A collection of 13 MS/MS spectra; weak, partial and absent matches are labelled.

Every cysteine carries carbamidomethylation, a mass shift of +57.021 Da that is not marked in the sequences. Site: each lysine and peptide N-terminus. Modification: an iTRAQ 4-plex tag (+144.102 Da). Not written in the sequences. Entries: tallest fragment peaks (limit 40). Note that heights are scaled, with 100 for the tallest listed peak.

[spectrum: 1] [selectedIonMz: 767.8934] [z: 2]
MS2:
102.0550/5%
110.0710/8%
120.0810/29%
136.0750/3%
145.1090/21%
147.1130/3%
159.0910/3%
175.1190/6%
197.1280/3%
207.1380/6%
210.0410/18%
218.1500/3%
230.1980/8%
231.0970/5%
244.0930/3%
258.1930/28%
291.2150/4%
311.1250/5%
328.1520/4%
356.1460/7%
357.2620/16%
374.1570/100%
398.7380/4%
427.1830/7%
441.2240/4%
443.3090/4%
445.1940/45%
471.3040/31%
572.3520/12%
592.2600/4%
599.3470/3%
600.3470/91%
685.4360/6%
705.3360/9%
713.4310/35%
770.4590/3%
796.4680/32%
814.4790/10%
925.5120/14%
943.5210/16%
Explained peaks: no ion series assigned
Possible identities: unassigned
Measured neutral mass: 1533.772 Da

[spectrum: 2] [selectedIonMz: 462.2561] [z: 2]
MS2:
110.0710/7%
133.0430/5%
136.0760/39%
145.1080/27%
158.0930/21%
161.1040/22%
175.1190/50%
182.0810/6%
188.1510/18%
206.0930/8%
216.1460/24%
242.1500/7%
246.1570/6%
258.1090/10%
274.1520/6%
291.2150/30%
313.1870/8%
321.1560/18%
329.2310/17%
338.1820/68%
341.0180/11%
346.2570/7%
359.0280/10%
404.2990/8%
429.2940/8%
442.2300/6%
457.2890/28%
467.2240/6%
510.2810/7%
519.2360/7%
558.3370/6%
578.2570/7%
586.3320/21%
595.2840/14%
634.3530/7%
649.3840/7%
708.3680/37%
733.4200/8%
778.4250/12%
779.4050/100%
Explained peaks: no ion series assigned
Possible identities: no peptide assigned
Measured neutral mass: 922.498 Da

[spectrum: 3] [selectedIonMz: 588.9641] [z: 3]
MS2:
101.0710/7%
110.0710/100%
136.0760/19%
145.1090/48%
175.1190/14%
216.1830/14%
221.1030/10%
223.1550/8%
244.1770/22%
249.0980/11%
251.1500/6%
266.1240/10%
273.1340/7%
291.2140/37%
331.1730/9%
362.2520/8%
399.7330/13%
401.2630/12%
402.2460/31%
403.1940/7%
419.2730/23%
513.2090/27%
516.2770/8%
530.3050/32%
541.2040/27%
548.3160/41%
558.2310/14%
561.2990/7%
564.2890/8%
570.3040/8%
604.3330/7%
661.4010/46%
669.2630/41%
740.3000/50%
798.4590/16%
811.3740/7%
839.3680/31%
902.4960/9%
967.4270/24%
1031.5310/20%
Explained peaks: no ion series assigned
Possible identities: none found
Measured neutral mass: 1763.870 Da

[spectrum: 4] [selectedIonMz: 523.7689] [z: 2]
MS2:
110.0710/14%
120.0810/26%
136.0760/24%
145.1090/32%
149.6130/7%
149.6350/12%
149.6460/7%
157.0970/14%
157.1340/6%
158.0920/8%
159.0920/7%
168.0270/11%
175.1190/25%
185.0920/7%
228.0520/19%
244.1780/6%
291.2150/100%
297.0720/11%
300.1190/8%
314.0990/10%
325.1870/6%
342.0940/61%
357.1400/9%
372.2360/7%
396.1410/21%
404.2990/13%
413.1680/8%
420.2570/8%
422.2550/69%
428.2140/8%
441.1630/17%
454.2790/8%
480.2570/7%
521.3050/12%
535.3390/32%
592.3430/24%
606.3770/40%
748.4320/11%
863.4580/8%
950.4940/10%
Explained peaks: no ion series assigned
Possible identities: no reliable match
Measured neutral mass: 1045.523 Da

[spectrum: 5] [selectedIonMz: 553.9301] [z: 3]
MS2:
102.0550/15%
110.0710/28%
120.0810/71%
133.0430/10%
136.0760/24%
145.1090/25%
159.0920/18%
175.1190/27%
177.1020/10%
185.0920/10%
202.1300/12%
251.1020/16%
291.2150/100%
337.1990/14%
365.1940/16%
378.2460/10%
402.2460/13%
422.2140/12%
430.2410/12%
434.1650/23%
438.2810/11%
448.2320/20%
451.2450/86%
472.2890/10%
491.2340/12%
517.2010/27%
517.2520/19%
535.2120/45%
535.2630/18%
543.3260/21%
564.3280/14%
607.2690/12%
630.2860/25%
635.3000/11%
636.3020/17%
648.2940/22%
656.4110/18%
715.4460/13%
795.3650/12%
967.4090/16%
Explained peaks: no ion series assigned
Possible identities: unassigned
Measured neutral mass: 1658.768 Da

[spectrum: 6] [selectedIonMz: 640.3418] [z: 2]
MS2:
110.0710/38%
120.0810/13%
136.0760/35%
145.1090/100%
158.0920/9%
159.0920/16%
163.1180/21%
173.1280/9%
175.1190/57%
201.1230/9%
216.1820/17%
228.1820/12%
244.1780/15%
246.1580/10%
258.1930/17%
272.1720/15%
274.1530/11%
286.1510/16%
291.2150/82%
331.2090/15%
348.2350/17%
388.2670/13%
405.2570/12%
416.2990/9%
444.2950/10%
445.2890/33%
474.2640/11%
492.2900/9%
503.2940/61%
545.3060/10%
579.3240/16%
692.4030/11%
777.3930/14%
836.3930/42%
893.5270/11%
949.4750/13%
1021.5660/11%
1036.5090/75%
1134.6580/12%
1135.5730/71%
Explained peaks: 175.1190 (y1 +R), 777.3930 (y6), 258.1930 (b1 +L), 503.2940 (b4 +SAS), 158.0920 (y1-NH3), 388.2670 (a3), 145.1090 (cleaved tag)
Possible identities: {"LSASDM[+15.9949]LQVR": 0.30, "HGCHTVIVGR": 0.05}
The evidence is split between these peptides.
Measured neutral mass: 1278.669 Da

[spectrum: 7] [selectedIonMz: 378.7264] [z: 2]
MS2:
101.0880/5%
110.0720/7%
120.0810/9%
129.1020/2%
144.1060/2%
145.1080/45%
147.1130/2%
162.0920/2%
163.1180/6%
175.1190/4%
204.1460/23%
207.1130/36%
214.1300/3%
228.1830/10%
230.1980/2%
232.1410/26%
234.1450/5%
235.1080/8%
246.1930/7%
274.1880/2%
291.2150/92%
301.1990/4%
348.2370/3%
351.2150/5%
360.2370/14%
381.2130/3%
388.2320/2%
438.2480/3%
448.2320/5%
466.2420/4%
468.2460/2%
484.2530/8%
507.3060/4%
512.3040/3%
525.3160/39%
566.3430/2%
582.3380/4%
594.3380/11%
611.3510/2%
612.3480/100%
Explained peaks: no ion series assigned
Possible identities: no reliable match
Measured neutral mass: 755.438 Da

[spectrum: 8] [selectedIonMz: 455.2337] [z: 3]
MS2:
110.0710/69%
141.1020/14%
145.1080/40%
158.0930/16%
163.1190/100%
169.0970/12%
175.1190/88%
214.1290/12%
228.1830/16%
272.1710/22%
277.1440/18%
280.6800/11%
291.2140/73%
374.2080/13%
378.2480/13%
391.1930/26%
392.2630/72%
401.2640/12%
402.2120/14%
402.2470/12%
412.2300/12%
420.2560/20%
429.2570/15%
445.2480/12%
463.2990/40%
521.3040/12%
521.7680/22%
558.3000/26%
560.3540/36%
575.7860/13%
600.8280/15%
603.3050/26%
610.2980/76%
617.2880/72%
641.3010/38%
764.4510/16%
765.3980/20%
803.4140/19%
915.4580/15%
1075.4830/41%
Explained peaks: no ion series assigned
Possible identities: no confident match
Measured neutral mass: 1362.679 Da

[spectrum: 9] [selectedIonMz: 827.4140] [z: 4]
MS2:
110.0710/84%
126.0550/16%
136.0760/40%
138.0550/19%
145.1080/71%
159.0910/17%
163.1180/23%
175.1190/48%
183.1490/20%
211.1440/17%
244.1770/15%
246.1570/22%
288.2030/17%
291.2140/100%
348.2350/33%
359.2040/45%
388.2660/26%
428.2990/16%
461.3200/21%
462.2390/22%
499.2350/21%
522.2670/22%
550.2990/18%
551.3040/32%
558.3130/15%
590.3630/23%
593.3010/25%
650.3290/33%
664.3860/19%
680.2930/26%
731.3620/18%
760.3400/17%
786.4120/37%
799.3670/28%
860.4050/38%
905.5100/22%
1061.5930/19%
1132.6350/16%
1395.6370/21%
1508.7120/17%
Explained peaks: no ion series assigned
Possible identities: unknown
Measured neutral mass: 3305.627 Da

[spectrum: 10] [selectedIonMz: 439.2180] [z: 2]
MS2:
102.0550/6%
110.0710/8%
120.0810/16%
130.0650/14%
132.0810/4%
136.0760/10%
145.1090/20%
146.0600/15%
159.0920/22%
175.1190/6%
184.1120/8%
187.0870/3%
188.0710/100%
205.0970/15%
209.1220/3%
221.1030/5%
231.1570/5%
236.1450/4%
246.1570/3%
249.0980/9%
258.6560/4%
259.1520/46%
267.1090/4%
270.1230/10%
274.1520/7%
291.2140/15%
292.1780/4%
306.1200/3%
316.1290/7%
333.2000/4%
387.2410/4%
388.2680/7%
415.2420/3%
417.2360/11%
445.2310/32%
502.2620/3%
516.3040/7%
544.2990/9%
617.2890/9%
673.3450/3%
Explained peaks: no ion series assigned
Possible identities: no reliable match
Measured neutral mass: 876.421 Da

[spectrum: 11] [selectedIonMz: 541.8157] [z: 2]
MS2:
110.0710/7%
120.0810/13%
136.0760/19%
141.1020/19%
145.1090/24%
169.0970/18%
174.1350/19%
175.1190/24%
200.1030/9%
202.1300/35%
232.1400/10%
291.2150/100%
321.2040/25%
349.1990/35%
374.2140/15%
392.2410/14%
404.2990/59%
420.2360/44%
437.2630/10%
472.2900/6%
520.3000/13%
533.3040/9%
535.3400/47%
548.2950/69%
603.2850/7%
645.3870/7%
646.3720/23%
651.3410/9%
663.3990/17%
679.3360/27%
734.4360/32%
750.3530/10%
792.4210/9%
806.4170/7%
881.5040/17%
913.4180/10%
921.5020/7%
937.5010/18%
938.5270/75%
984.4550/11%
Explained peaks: no ion series assigned
Possible identities: no peptide assigned
Measured neutral mass: 1081.617 Da

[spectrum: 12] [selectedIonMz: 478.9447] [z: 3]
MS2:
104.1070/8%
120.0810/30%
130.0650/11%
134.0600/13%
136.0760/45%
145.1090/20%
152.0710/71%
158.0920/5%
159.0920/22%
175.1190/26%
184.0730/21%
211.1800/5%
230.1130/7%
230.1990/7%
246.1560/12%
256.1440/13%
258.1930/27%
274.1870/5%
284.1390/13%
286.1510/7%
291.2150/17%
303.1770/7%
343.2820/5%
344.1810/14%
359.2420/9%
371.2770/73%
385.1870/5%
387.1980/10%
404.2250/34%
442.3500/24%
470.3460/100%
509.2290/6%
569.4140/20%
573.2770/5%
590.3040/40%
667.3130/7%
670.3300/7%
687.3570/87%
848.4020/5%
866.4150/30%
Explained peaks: no ion series assigned
Possible identities: none found
Measured neutral mass: 1433.812 Da

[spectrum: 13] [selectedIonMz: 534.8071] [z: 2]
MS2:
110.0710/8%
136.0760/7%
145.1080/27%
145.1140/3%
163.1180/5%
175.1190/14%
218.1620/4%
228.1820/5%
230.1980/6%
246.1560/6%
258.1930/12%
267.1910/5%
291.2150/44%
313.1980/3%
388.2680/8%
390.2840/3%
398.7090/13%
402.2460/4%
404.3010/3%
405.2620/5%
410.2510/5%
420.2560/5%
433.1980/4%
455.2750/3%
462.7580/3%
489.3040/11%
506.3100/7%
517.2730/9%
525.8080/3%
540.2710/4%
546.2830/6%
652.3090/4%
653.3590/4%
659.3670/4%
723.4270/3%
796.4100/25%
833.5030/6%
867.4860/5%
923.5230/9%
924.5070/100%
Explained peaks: no ion series assigned
Possible identities: no reliable match
Measured neutral mass: 1067.600 Da

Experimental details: Sampled organism(s): Mus musculus. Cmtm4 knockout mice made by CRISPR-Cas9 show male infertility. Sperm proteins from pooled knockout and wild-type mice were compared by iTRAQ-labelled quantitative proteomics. Conditions of this sample: material: sperm; itraq mix: Cmtm4 knockout and wild type. Enzyme used for proteolysis: trypsin. Acquisition was done on Q Exactive.